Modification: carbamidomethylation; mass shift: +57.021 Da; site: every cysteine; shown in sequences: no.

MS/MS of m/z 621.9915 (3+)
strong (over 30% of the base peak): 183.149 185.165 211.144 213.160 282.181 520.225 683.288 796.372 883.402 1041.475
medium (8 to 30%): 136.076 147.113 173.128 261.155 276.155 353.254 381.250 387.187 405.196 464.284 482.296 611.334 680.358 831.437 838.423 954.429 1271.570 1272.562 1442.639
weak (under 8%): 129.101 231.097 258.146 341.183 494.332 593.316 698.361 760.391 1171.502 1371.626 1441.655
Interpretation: IVPLAVTESASLYDEEK
Match confidence: firm, 99%
Modifications: none
Formula: C83H134N18O30
Theoretical neutral mass: 1862.9513 Da
Error: +0.7 ppm
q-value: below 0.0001
From protein: BRO domain-containing protein 1 (SMACR_01835, A0A8S9A5V3)
Protein positions: 373-389
Taxon: Sordaria macrospora
Observed mass: 1862.953 Da
Order not shown by the fragments: I1-V2, P3-L4, T7-E8
Fragment ions: 147.113: y1 +K, 276.155: y2 +E, 405.196: y3 +E, 520.225: y4 +D, 683.288: y5 +Y, 796.372: y6 +L, 883.402: y7 +S, 954.429: y8 +A, 1041.475: y9 +S, 1271.570: y11 +TE, 1441.655: y13 +AV, 213.160: b2 +IV, 494.332: b5 +PLA, 129.101: y1-H2O, 258.146: y2-H2O, 387.187: y3-H2O, 185.165: a2, 183.149: int(PL-CO), 211.144: int(PL), 231.097: int(TE), 282.181: int(PLA), 381.250: int(VPLA), 482.296: int(PLAVT), 136.076: imm(Y), 1272.562: y11 13C

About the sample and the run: The sample was prepared from Sordaria macrospora. Proteolytic enzyme: trypsin.